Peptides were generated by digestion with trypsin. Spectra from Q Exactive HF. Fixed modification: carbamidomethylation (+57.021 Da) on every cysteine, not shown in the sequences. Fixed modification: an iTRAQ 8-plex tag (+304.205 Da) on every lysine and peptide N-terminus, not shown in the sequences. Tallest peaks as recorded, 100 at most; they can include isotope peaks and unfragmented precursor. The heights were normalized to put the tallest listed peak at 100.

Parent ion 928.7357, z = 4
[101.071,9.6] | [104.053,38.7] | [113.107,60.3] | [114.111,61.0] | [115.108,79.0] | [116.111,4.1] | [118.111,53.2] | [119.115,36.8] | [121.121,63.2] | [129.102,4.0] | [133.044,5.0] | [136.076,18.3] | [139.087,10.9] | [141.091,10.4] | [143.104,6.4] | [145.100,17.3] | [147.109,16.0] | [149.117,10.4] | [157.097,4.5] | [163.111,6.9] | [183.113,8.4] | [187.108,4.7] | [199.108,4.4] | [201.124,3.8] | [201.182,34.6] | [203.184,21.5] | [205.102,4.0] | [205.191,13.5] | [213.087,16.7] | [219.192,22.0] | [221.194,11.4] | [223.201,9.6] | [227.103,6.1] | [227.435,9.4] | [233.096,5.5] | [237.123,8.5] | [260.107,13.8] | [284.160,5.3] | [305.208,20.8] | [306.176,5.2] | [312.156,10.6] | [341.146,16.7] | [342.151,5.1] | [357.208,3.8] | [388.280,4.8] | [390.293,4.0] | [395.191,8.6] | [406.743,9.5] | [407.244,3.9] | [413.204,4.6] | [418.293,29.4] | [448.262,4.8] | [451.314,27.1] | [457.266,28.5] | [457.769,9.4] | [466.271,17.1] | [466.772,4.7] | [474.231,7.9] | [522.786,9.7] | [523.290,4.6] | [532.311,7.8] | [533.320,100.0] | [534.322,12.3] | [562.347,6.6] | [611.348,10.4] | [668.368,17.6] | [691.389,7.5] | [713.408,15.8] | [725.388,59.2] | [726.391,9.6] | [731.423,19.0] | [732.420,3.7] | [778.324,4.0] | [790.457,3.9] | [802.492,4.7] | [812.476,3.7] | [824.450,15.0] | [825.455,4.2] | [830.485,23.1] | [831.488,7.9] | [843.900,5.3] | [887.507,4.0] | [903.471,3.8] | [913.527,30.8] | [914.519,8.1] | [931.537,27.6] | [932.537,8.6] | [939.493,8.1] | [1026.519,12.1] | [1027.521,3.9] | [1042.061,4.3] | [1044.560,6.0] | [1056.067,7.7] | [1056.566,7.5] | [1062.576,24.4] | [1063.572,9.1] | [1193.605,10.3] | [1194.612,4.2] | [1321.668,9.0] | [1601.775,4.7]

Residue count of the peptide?
Its length is 25 residues.

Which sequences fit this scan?
IDPTVTMMQVEEKPDVTYSDVGGCK (90%)

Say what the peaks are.
b2+ = 533.320; tag reporter = 115.108; tag reporter = 121.121; tag reporter = 114.111; tag reporter = 113.107; y4+ = 725.388; tag reporter = 118.111; immonium M = 104.053; tag reporter = 119.115; b6-H2O+ = 913.527; b1+ = 418.293; b6+ = 931.537; y1+ = 451.314; b7+ = 1062.576; b5+ = 830.485; intact tag = 305.208; b4+ = 731.423; immonium Y = 136.076; y3+ = 668.368; DP internal = 213.087; b4-H2O+ = 713.408; y5+ = 824.450; MQ internal = 260.107; b2+ 13C = 534.322; y7+ = 1026.519; PDV internal = 312.156; y2+ = 611.348; b8+ = 1193.605; immonium Q = 101.071; y4+ 13C = 726.391; b7+ 13C = 1063.572; b9+ = 1321.668; b6+ 13C = 932.537; TV-H2O internal = 183.113; y6+ = 939.493; b5+ 13C = 831.488; b13++ = 1056.067; EEK internal = 691.389; b13++ 13C = 1056.566; EK internal = 562.347; b7-H2O+ = 1044.560; TM internal = 233.096; y2++ = 306.176; immonium C(cam) = 133.044; y12+ = 1601.775; a5+ = 802.492; DPTV internal = 413.204; VG internal = 157.097; PT internal = 199.108; y5+ 13C = 825.455; b8+ 13C = 1194.612; tag reporter = 116.111; TM-CO internal = 205.102; VG-CO internal = 129.102; a1+ = 390.293; VEEK internal = 790.457; y7+ 13C = 1027.521; TV internal = 201.124; b4+ 13C = 732.420; b5-H2O+ = 812.476

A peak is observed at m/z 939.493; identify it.
Peak at m/z 939.493, assigned y6+: the last 6 residues (DVGGCK), charge 1+.

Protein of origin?
26S proteasome regulatory subunit 7 (PSMC2, A0A8C2XU47), residues 157 to 181.

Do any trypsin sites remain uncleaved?
None were missed.